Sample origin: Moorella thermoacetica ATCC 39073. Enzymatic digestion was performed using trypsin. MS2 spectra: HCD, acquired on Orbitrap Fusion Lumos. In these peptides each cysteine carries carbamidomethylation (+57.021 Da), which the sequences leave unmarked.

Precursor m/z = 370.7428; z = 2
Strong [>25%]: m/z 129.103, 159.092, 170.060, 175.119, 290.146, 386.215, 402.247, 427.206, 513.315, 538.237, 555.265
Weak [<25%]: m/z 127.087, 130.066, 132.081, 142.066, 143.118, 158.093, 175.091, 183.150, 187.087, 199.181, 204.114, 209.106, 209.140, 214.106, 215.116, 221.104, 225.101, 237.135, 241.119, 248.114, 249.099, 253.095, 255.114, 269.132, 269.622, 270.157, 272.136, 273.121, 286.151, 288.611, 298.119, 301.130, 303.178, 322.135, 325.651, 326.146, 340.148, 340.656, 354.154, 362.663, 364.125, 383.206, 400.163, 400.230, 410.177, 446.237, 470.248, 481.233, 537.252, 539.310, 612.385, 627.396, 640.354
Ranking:
  KVLGPAR	0.98
Elemental formula: C33H61N11O8 | Bonds covered: 4 of 6 | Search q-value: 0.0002 | Neutral mass: 739.471 Da | Order taken from the database: G4-A6
Marked peaks:
175.119,y1
400.230,y4
513.315,y5
612.385,y6
158.093,y1-NH3
383.206,y4-NH3